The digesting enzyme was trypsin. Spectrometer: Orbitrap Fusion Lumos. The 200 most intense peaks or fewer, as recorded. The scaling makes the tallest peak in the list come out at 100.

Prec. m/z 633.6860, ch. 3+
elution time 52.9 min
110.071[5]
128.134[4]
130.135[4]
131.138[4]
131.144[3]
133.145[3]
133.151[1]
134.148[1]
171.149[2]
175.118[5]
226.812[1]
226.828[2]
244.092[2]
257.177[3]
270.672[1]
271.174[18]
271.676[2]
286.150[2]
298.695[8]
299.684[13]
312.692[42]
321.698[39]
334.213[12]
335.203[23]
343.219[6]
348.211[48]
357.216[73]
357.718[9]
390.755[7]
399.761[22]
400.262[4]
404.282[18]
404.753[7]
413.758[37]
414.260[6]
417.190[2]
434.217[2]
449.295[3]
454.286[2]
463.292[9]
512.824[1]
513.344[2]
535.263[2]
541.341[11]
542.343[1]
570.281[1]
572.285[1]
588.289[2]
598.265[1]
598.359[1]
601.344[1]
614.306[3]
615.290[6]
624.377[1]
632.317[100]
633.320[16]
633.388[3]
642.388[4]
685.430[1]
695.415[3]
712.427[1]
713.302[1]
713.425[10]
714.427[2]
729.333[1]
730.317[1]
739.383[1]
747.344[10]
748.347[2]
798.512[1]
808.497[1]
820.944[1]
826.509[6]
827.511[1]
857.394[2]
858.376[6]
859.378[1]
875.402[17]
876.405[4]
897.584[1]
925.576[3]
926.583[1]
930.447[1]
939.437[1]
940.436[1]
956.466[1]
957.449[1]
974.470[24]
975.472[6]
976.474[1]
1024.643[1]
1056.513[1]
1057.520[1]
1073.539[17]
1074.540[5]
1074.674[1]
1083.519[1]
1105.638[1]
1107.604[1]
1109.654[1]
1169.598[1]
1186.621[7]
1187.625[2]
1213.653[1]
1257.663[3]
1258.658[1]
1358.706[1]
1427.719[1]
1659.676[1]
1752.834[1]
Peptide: [TMTpro]-VHTAIVVQDPTMQR
ID confidence: 0.99
Competing matches: none found
Chemical formula: C76[13C]7H140N22[15N]2O24S
Theoretical neutral mass: 1898.0369 Da
Precursor error: -0.4 ppm
Intensity explained: 69%
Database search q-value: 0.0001
Observed mass: 1898.036 Da
Order not shown by the fragments: D9-P10, M12-Q13
Matched peaks: 110.071 = immonium H, 128.134 = tag reporter, 130.135 = tag reporter, 131.138 = tag reporter, 131.144 = tag reporter, 133.145 = tag reporter, 133.151 = tag reporter, 134.148 = tag reporter, 175.118 = y1, 244.092 = int. QD, 271.174 = b2²⁺, 271.676 = b2²⁺ M+1, 286.150 = y2-NH3, 312.692 = b3-H2O²⁺, 321.698 = b3²⁺, 348.211 = b4-H2O²⁺, 357.216 = b4²⁺, 357.718 = b4²⁺ M+1, 404.282 = b1, 404.753 = b5-H2O²⁺, 413.758 = b5²⁺, 414.260 = b5²⁺ M+1, 417.190 = y3-NH3, 434.217 = y3, 454.286 = b6-H2O²⁺, 463.292 = b6²⁺, 512.824 = b7²⁺, 513.344 = a2, 535.263 = y4, 541.341 = b2, 542.343 = b2 M+1, 614.306 = y5-H2O, 615.290 = y5-NH3, 624.377 = b3-H2O, 642.388 = b3, 685.430 = a4, 695.415 = b4-H2O, 713.425 = b4, 714.427 = b4 M+1, 729.333 = y6-H2O, 730.317 = y6-NH3, 739.383 = y13-H2O²⁺, 747.344 = y6, 748.347 = y6 M+1, 798.512 = a5, 808.497 = b5-H2O, 826.509 = b5, 827.511 = b5 M+1, 857.394 = y7-H2O, 858.376 = y7-NH3, 859.378 = y7-NH3 M+1, 875.402 = y7, 876.405 = y7 M+1, 897.584 = a6, 925.576 = b6, 926.583 = b6 M+1, 956.466 = y8-H2O, 957.449 = y8-NH3, 974.470 = y8, 975.472 = y8 M+1, 976.474 = y8 M+2, 1024.643 = b7, 1056.513 = y9-NH3, 1057.520 = y9-NH3 M+1, 1073.539 = y9, 1074.540 = y9 M+1, 1169.598 = y10-NH3, 1186.621 = y10, 1187.625 = y10 M+1, 1257.663 = y11, 1258.658 = y11 M+1, 1358.706 = y12